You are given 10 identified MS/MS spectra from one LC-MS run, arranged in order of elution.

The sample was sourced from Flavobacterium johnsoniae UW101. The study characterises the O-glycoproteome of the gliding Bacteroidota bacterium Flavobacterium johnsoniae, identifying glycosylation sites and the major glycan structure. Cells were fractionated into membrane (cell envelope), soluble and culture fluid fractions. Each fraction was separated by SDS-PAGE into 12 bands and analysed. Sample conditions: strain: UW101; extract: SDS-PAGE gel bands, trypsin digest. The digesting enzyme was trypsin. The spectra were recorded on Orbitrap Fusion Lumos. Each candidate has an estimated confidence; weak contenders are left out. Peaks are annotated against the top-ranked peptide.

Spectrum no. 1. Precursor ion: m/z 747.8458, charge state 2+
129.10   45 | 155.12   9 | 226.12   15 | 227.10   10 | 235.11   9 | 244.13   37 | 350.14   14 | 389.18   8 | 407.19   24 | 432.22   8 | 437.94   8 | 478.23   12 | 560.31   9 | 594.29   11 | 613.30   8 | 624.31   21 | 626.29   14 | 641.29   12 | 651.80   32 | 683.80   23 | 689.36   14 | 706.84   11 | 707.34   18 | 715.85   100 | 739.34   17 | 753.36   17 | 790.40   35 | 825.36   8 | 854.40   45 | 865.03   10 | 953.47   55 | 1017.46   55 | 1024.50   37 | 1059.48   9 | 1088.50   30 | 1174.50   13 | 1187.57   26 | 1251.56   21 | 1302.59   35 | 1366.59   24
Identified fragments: [(624.31, "y5"), (753.36, "y6"), (854.40, "y7"), (1017.46, "y8"), (1088.50, "y9"), (1251.56, "y10"), (626.29, "y10++"), (1366.59, "y11"), (683.80, "y11++"), (244.13, "b2"), (407.19, "b3"), (478.23, "b4"), (641.29, "b5"), (129.10, "y1-H2O"), (560.31, "y5-CH4SO"), (689.36, "y6-CH4SO"), (790.40, "y7-CH4SO"), (953.47, "y8-CH4SO"), (1024.50, "y9-CH4SO"), (1187.57, "y10-CH4SO"), (594.29, "y10-CH4SO++"), (1302.59, "y11-CH4SO"), (651.80, "y11-CH4SO++"), (226.12, "b2-H2O"), (227.10, "b2-NH3"), (389.18, "b3-H2O"), (613.30, "a5"), (715.85, "precursor-CH4SO++"), (739.34, "precursor-NH3++"), (235.11, "internal YA"), (350.14, "internal DYA")]
First choice: KDYAYTESSM(ox)RK (0.99)

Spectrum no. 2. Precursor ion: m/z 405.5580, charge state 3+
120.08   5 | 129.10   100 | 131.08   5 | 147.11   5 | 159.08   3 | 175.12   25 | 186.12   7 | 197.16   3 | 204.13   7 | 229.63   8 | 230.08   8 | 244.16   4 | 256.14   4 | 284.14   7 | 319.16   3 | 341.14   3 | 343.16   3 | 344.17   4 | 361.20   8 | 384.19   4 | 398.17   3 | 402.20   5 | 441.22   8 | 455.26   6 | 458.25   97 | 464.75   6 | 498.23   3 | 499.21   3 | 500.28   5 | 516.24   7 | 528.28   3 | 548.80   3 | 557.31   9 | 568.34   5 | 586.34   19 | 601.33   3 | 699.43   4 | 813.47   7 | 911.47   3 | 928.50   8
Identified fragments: [(175.12, "y1"), (361.20, "y2"), (458.25, "y3"), (229.63, "y3++"), (586.34, "y4"), (699.43, "y5"), (813.47, "y6"), (928.50, "y7"), (464.75, "y7++"), (557.31, "y9++"), (159.08, "b2"), (402.20, "b4"), (516.24, "b5"), (344.17, "y2-NH3"), (441.22, "y3-NH3"), (911.47, "y7-NH3"), (548.80, "y9-NH3++"), (384.19, "b4-H2O"), (498.23, "b5-H2O"), (499.21, "b5-NH3"), (131.08, "a2"), (186.12, "internal GK"), (230.08, "internal DN"), (256.14, "internal PW-CO"), (284.14, "internal PW"), (343.16, "internal DNI")]
First choice: TGKDNIKPWR (0.99)

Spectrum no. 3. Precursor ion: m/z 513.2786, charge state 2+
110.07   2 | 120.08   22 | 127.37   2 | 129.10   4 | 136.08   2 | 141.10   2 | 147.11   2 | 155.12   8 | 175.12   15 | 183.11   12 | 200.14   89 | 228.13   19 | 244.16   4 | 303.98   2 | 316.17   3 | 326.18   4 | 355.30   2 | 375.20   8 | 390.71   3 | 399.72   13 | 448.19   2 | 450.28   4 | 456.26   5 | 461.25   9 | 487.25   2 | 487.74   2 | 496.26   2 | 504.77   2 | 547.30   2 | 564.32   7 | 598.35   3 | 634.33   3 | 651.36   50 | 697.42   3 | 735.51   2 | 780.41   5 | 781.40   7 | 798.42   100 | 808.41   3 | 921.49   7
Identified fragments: [(175.12, "y1"), (450.28, "y3"), (564.32, "y4"), (651.36, "y5"), (326.18, "y5++"), (798.42, "y6"), (399.72, "y6++"), (456.26, "y7++"), (228.13, "b2"), (375.20, "b3"), (547.30, "y4-NH3"), (634.33, "y5-NH3"), (780.41, "y6-H2O"), (781.40, "y6-NH3"), (390.71, "y6-H2O++"), (200.14, "a2"), (504.77, "precursor-NH3++"), (120.08, "imm F")]
First choice: NLFSNFKR (0.99)

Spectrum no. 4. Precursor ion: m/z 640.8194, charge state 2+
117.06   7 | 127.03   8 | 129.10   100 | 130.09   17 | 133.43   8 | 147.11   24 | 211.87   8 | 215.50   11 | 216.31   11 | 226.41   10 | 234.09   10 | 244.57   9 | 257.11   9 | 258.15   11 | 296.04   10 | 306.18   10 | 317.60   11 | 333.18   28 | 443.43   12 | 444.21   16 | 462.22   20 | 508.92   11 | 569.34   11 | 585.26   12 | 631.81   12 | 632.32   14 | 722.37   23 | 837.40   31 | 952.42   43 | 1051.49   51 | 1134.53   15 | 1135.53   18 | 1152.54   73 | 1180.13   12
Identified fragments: [(147.11, "y1"), (333.18, "y3"), (462.22, "y4"), (722.37, "y6"), (837.40, "y7"), (952.42, "y8"), (1051.49, "y9"), (1152.54, "y10"), (1134.53, "b10"), (129.10, "y1-H2O"), (130.09, "y1-NH3"), (258.15, "y2-H2O"), (444.21, "y4-H2O"), (631.81, "precursor-H2O++"), (1135.53, "b10 M+1")]
First choice: KTVDDLFEGEK (0.99)

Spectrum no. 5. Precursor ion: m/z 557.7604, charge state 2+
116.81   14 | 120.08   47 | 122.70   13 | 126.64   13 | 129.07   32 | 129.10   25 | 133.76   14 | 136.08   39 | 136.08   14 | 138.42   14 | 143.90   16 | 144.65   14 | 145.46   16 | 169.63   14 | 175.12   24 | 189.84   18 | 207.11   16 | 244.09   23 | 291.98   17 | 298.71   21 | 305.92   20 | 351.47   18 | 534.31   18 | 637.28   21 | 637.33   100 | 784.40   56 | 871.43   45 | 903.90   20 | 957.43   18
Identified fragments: [(175.12, "y1"), (637.33, "y5"), (784.40, "y6"), (871.43, "y7"), (129.07, "b2"), (244.09, "b3"), (120.08, "imm F"), (136.08, "imm Y")]
First choice: GADSFGYIER (0.99)

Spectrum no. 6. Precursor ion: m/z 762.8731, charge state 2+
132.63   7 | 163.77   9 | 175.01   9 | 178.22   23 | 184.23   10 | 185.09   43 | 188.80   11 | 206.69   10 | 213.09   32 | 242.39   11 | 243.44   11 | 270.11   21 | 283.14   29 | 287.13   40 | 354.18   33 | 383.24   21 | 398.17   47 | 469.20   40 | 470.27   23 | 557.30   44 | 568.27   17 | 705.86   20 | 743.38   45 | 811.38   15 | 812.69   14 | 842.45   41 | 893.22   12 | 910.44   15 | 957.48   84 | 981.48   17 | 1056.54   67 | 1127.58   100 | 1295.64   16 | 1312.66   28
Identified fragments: [(383.24, "y3"), (470.27, "y4"), (557.30, "y5"), (743.38, "y6"), (842.45, "y7"), (957.48, "y8"), (1056.54, "y9"), (1127.58, "y10"), (1312.66, "y12"), (213.09, "b2"), (270.11, "b3"), (398.17, "b4"), (469.20, "b5"), (568.27, "b6"), (1295.64, "y12-NH3"), (185.09, "a2"), (283.14, "internal PGQ"), (354.18, "internal PGQA")]
First choice: DPGQAVDVWSSHVK (0.99)

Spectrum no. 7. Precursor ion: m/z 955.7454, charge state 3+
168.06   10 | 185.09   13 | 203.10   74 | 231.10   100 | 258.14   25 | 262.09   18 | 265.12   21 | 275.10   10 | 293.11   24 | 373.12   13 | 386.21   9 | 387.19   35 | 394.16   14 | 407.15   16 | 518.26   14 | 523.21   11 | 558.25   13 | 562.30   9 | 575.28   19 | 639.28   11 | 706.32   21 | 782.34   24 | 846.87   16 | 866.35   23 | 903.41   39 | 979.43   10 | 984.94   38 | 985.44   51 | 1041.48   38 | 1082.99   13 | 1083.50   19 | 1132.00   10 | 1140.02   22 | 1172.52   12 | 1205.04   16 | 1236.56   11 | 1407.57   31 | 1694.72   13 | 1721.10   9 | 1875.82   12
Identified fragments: [(518.26, "y4"), (575.28, "y5"), (706.32, "y6"), (866.35, "y7"), (979.43, "y8"), (1407.57, "y12"), (782.34, "y13++"), (846.87, "y14++"), (903.41, "y15++"), (984.94, "y16++"), (1041.48, "y17++"), (231.10, "b2"), (394.16, "b3"), (523.21, "b4"), (258.14, "y2-H2O"), (386.21, "y3-H2O"), (387.19, "y3-NH3"), (558.25, "y5-NH3"), (203.10, "a2"), (262.09, "internal NM(ox)"), (265.12, "internal EY-CO"), (275.10, "internal EY-H2O"), (293.11, "internal EY"), (407.15, "internal YEN"), (562.30, "internal YLER"), (985.44, "y16++ M+1")]
First choice: TEYENM(ox)LYLERPGC(cam)NLC(cam)MGNQEK (0.99)

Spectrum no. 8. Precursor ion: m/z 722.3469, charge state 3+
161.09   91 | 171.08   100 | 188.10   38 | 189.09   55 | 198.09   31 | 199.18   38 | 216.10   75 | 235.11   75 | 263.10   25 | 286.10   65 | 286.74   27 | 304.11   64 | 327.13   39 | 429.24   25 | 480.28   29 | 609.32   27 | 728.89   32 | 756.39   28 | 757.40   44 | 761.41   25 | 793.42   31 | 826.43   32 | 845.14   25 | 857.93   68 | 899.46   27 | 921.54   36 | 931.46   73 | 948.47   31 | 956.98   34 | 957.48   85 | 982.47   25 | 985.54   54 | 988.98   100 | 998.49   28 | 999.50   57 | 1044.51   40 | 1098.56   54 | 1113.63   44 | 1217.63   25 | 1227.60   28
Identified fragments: [(985.54, "y8"), (1113.63, "y9"), (728.89, "y12++"), (793.42, "y13++"), (857.93, "y14++"), (931.46, "y15++"), (988.98, "y16++"), (189.09, "b2"), (304.11, "b3"), (921.54, "y8-CH4SO"), (761.41, "y13-CH4SO++"), (899.46, "y15-CH4SO++"), (956.98, "y16-CH4SO++"), (171.08, "b2-H2O"), (286.10, "b3-H2O"), (161.09, "a2"), (235.11, "internal DF-CO"), (263.10, "internal DF")]
First choice: STDFEEDDIKKLYSM(ox)SLK (0.90)

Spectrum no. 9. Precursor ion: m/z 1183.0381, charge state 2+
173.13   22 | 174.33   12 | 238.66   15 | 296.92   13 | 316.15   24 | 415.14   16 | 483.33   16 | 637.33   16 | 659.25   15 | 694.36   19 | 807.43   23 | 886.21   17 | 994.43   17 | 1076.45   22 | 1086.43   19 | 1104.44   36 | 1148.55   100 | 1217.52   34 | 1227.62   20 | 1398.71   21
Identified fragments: [(637.33, "y5"), (694.36, "y6"), (807.43, "y7"), (1148.55, "y10"), (1398.71, "y12"), (316.15, "b3"), (1104.44, "b9"), (1217.52, "b10"), (1086.43, "b9-H2O"), (173.13, "a2"), (1076.45, "a9")]
First choice: SIDFC(cam)ETNHIPEDLGNQTFK (0.90)

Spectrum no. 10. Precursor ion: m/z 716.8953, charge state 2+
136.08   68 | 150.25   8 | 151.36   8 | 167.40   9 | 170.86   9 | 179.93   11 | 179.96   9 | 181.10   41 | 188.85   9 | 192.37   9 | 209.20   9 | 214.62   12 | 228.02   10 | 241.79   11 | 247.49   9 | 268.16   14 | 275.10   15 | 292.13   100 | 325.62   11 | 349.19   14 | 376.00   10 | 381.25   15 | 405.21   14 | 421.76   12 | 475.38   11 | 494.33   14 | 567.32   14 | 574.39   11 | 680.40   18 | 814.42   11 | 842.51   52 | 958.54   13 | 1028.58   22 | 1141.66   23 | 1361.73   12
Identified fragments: [(349.19, "y3"), (842.51, "y8"), (421.76, "y8++"), (1028.58, "y10"), (1141.66, "y11"), (292.13, "b2"), (405.21, "b3"), (275.10, "b2-NH3"), (268.16, "internal PAV"), (381.25, "internal PAVL"), (494.33, "internal PAVLI"), (136.08, "imm Y")]
First choice: YQIADPAVLIMAK (0.90)